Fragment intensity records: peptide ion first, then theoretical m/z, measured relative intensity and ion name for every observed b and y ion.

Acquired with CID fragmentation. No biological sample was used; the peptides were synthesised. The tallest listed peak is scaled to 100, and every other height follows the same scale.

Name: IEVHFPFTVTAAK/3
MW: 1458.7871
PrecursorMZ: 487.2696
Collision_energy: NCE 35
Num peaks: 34
145.097 1 y3++
147.113 1 y1
195.621 1 y4++
218.150 3 y2
240.134 1 b4++
243.134 25 b2
245.155 11 y5++
289.187 6 y3
295.679 6 y6++
313.668 10 b5++
342.202 1 b3
362.195 3 b6++
369.213 1 y7++
390.235 36 y4
417.740 34 y8++
435.729 15 b7++
479.261 15 b4
491.274 1 y9++
535.787 6 b9++
559.803 6 y10++
586.311 3 b10++
590.351 50 y6
609.338 100 y11++
621.830 1 b11++
626.330 27 b5
657.348 1 b12++
673.859 55 y12++
723.382 2 b6
737.419 8 y7
834.472 16 y8
870.451 7 b7
971.499 5 b8
981.540 6 y9
1070.567 1 b9

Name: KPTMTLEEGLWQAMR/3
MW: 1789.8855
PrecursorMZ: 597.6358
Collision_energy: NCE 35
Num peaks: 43
175.119 4 y1
189.102 1 y3++
226.155 1 b2
253.131 3 y4++
280.149 1 b5++
306.159 25 y2
327.203 2 b3
336.691 1 b6++
346.171 35 y5++
377.197 43 y3
401.212 3 b7++
402.713 7 y6++
431.224 8 y7++
458.243 4 b4
465.734 6 b8++
494.244 11 b9++
495.745 9 y8++
505.255 55 y4
550.786 48 b10++
559.291 4 b5
560.266 4 y9++
616.808 2 y10++
643.826 48 b11++
667.332 3 y11++
672.375 9 b6
691.334 100 y5
707.855 53 b12++
732.852 1 y12++
743.374 49 b13++
783.376 2 y13++
801.417 9 b7
804.419 7 y6
808.894 29 b14++
831.903 1 y14++
861.440 10 y7
930.460 7 b8
987.482 10 b9
990.483 4 y8
1100.566 21 b10
1119.525 1 y9
1232.609 1 y10
1286.645 3 b11
1414.703 1 b12

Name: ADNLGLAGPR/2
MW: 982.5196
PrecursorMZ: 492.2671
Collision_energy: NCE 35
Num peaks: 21
175.119 2 y1
187.071 2 b2
257.161 1 y5++
272.172 11 y2
301.114 13 b3
329.193 79 y3
342.214 1 y7++
399.235 11 y8++
400.230 56 y4
414.198 37 b4
456.749 3 y9++
471.220 7 b5
513.314 15 y5
570.336 100 y6
584.304 22 b6
655.341 31 b7
683.420 11 y7
712.362 6 b8
797.463 8 y8
809.415 1 b9
912.490 1 y9

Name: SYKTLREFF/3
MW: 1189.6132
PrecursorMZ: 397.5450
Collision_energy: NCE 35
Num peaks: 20
166.086 30 y1
190.102 1 b3++
251.103 6 b2
297.168 1 b5++
313.155 4 y2
356.195 1 y5++
375.219 7 b6++
379.198 8 b3
406.719 1 y6++
439.740 5 b7++
442.197 1 y3
470.766 32 y7++
480.245 1 b4
513.274 100 b8++
552.298 6 y8++
593.329 1 b5
598.298 1 y4
711.382 1 y5
749.430 1 b6
812.430 1 y6

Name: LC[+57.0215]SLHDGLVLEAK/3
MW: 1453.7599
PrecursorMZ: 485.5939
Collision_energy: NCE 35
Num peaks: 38
147.113 1 y1
174.100 1 y3++
218.150 12 y2
230.642 1 y4++
274.122 10 b2
280.176 2 y5++
306.152 5 b5++
336.718 1 y6++
347.193 2 y3
361.154 1 b3
363.666 6 b6++
365.229 1 y7++
392.176 2 b7++
422.742 1 y8++
448.718 4 b8++
460.277 15 y4
474.238 4 b4
491.272 8 y9++
498.253 6 b9++
547.814 3 y10++
554.795 3 b10++
559.345 13 y5
591.330 100 y11++
611.297 1 b5
619.316 9 b11++
654.834 1 b12++
671.345 63 y12++
672.429 7 y6
726.324 1 b6
729.451 7 y7
783.345 3 b7
844.477 7 y8
896.429 5 b8
981.536 1 y9
995.498 4 b9
1094.620 1 y10
1108.582 1 b10
1237.625 1 b11

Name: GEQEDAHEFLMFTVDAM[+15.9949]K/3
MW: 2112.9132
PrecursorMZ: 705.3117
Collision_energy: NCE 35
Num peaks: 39
290.144 1 y5++
294.148 3 y2
315.130 2 b3
365.185 6 y3
384.151 1 b7++
414.202 13 y7++
444.173 3 b4
480.212 46 y4
522.207 5 b9++
536.264 5 y9++
559.199 4 b5
578.749 24 b10++
579.281 75 y5
609.799 2 y10++
630.237 14 b6
644.269 100 b11++
680.328 64 y6
717.803 21 b12++
742.849 3 y12++
767.295 2 b7
768.327 57 b13++
778.368 9 y13++
817.861 12 b14++
827.397 61 y7
835.881 4 y14++
875.375 11 b15++
896.338 2 b8
900.403 8 y15++
910.893 4 b16++
958.437 23 y8
964.432 13 y16++
984.411 17 b17++
1043.406 6 b9
1071.521 5 y9
1156.491 24 b10
1218.590 1 y10
1287.531 14 b11
1434.599 1 b12
1634.716 1 b14

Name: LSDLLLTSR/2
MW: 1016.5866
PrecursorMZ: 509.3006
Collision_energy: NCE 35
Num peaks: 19
175.119 2 y1
201.123 10 b2
238.645 1 y4++
262.151 10 y2
295.187 1 y5++
316.150 24 b3
363.199 45 y3
409.243 1 y7++
429.234 32 b4
452.759 1 y8++
476.283 100 y4
542.318 46 b5
589.367 67 y5
655.403 23 b6
702.451 26 y6
756.450 5 b7
817.478 44 y7
843.482 2 b8
904.510 13 y8

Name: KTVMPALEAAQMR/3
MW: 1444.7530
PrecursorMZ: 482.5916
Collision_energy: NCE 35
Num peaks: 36
165.113 1 b3++
175.119 14 y1
217.613 4 y3++
230.150 3 b2
253.131 8 y4++
279.159 10 b5++
288.650 16 y5++
306.159 26 y2
314.678 7 b6++
329.218 5 b3
353.171 16 y6++
371.220 20 b7++
409.713 22 y7++
434.218 37 y3
435.741 64 b8++
460.259 65 b4
471.260 100 b9++
493.758 8 y9++
505.255 76 y4
506.778 31 b10++
557.312 7 b5
559.278 13 y10++
570.808 26 b11++
576.292 60 y5
608.812 23 y11++
628.349 34 b6
636.328 15 b12++
659.336 36 y12++
705.335 29 y6
741.433 21 b7
818.419 5 y7
870.475 13 b8
941.512 3 b9
1012.550 1 b10
1117.549 1 y10
1140.608 1 b11

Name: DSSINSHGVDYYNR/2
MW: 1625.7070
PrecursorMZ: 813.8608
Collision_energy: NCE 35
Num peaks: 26
289.162 2 y2
371.162 2 b7++
449.207 15 b9++
452.225 5 y3
512.236 11 y8++
555.752 27 y9++
588.252 11 b11++
604.257 13 b6
615.289 66 y4
669.315 3 y11++
712.831 30 y12++
726.805 26 b13++
730.315 49 y5
741.316 33 b7
756.347 100 y13++
798.338 8 b8
829.384 11 y6
886.405 61 y7
897.406 25 b9
1012.433 45 b10
1023.464 54 y8
1110.496 28 y9
1175.496 21 b11
1224.539 26 y10
1337.623 2 y11
1338.560 13 b12

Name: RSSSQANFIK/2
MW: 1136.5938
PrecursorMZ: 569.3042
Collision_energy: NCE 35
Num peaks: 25
244.140 2 b2
260.197 12 y2
273.635 1 b5++
309.154 3 b6++
331.172 2 b3
360.706 2 y6++
366.175 8 b7++
404.222 2 y7++
407.265 10 y3
418.204 5 b4
439.709 64 b8++
447.738 2 y8++
491.254 2 y9++
496.251 9 b9++
521.308 13 y4
546.263 25 b5
592.345 4 y5
617.300 13 b6
720.404 2 y6
731.343 55 b7
807.436 1 y7
878.411 100 b8
894.468 7 y8
981.500 6 y9
991.496 92 b9

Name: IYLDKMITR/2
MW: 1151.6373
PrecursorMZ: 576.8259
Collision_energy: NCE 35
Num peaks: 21
175.119 25 y1
276.167 10 y2
277.155 25 b2
317.184 3 b5++
324.697 6 y5++
382.210 6 y6++
382.704 6 b6++
389.251 19 y3
390.239 7 b3
438.752 52 y7++
505.266 20 b4
520.284 100 y8++
520.291 100 y4
633.361 5 b5
648.386 34 y5
763.413 38 y6
764.401 22 b6
876.497 48 y7
877.485 19 b7
978.533 15 b8
1039.560 3 y8

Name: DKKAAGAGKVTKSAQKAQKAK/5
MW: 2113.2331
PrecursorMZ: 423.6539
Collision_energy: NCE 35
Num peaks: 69
147.113 1 y1
148.425 1 b4+++
172.104 1 b5+++
182.452 1 y5+++
186.616 4 b3++
191.111 1 b6+++
218.150 2 y2
222.134 3 b4++
225.150 1 y6+++
237.655 1 y4++
244.129 8 b2
257.653 5 b5++
273.174 8 y5++
276.496 1 b9+++
286.164 1 b6++
291.515 1 y8+++
309.519 2 b10+++
320.526 6 y9+++
321.682 2 b7++
337.221 4 y6++
343.201 2 b11+++
346.245 2 y3
350.193 1 b8++
363.224 2 y10+++
372.224 3 b3
385.900 35 b12+++
401.251 100 y7++
414.910 11 b13+++
429.930 5 y12+++
436.769 13 y8++
443.261 6 b4
472.628 8 y13+++
474.303 6 y4
480.285 34 y9++
481.276 8 b15+++
491.635 16 y14+++
514.298 10 b5
515.314 15 y15+++
523.974 17 b16+++
534.321 34 y16+++
544.333 5 y10++
545.341 8 y5
571.320 3 b6
578.346 8 b12++
581.679 5 y18+++
590.339 1 b18+++
594.857 6 y11++
624.378 2 y19+++
633.037 1 b19+++
642.357 2 b7
644.391 4 y12++
656.716 2 b20+++
657.380 1 b14++
667.076 1 y20+++
673.436 2 y6
699.378 2 b8
708.438 1 y13++
721.410 2 b15++
736.949 1 y14++
772.468 1 y15++
785.457 1 b16++
801.494 1 y7
827.473 1 b9
836.497 1 y17++
872.531 1 y8
926.542 1 b10
959.563 1 y9
984.571 1 b20++
1027.589 1 b11

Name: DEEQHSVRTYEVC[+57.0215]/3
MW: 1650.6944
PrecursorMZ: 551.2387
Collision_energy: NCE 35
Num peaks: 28
179.048 13 y1
245.077 1 b2
278.117 4 y2
320.122 1 b5++
363.638 1 b6++
374.119 1 b3
407.159 1 y3
413.172 1 b7++
414.189 1 y6++
463.724 19 y7++
491.223 1 b8++
502.178 1 b4
507.240 1 y8++
570.223 1 y4
623.278 2 b10++
639.798 1 y10++
671.271 1 y5
687.800 20 b11++
704.320 1 y11++
726.269 1 b6
737.334 100 b12++
825.337 1 b7
827.372 1 y6
926.440 1 y7
981.438 1 b8
1013.472 1 y8
1082.486 1 b9
1374.592 1 b11